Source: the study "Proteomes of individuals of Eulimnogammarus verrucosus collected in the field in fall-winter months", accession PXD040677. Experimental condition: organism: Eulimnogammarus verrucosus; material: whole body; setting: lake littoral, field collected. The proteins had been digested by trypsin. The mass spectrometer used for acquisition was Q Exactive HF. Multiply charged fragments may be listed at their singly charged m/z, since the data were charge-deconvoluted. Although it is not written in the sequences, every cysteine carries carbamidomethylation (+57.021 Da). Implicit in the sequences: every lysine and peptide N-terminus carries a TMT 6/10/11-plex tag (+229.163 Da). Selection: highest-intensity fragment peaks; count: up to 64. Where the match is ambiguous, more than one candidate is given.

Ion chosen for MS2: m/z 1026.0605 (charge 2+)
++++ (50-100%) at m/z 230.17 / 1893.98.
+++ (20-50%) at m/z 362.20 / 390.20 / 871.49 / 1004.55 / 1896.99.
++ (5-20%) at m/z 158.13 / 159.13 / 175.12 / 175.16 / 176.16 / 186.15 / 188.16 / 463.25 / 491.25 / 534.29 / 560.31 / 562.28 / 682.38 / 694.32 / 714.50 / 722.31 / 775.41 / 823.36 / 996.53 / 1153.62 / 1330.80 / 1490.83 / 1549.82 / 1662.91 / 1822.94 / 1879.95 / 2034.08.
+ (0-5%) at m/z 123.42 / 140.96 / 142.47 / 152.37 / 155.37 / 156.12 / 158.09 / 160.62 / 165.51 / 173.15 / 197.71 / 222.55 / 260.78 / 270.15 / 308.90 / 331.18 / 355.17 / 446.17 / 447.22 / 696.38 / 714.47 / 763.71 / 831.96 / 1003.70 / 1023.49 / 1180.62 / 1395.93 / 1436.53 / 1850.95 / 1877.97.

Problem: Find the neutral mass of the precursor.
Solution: 2050.106 Da, calculated as (m/z − 1.00728) × 2.

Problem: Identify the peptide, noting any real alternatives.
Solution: CTACTKPITGIGGTR (99%)

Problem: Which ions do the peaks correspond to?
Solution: y1 = 175.12, y6 = 560.31, y7(2+) = 331.18, y9 = 871.49, b1 = 390.20, b2 = 491.25, b3 = 562.28, b4 = 722.31, b5 = 823.36, b6 = 1180.62, y1-17 = 158.09, a1 = 362.20, a2 = 463.25, a3 = 534.29, a4 = 694.32, cleaved tag = 230.17

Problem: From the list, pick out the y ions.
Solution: y1, y6, y7 and y9.

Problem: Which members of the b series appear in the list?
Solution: b1, b2, b3, b4, b5 and b6.